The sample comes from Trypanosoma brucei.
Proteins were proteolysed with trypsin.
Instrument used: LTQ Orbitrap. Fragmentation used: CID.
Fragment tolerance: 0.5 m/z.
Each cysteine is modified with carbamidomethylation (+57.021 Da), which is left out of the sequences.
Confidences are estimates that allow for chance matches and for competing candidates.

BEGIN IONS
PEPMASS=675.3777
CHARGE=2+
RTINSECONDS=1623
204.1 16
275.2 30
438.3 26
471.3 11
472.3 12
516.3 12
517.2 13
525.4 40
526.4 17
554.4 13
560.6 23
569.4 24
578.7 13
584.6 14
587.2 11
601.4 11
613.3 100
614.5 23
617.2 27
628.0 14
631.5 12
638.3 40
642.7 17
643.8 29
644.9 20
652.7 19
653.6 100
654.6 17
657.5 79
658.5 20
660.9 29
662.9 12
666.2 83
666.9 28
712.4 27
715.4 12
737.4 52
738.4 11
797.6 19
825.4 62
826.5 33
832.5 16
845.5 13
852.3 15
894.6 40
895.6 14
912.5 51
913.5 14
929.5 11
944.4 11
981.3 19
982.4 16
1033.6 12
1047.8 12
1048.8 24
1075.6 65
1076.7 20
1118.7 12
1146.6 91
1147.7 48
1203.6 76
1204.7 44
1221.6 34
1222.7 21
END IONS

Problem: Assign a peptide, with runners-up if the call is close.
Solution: VLREDVLSYAGK
P(correct): 0.99
Other candidates: none in contention

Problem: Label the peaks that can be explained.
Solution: 204.1 -> y2+ +GK, 275.2 -> y3+ +A, 438.3 -> y4+ +Y, 525.4 -> y5+ +S, 638.3 -> y6+ +L, 737.4 -> y7+ +V, 852.3 -> y8+ +D, 569.4 -> y10++ +RE, 613.3 -> b5+, 712.4 -> b6+ +V, 825.4 -> b7+ +L, 912.5 -> b8+ +S, 1075.6 -> b9+ +Y, 1146.6 -> b10+ +A, 1203.6 -> b11+ +G, 1118.7 -> a10+, 666.2 -> precursor-H2O++, 526.4 -> y5+ iso1, 614.5 -> b5+ iso1, 738.4 -> y7+ iso1, 826.5 -> b7+ iso1, 913.5 -> b8+ iso1, 1076.7 -> b9+ iso1, 1147.7 -> b10+ iso1, 1204.7 -> b11+ iso1

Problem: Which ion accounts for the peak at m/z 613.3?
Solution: The ion b5+ accounts for m/z 613.3: the first 5 residues (VLRED), charge 1+.

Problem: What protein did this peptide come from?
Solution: Dihydrolipoamide acetyltransferase component of pyruvate dehydrogenase complex (Tb05.45E22.630, Q57Z16), residues 183 to 194.

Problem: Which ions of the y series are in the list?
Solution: y2, y3, y4, y5, y6, y7, y8 and y10.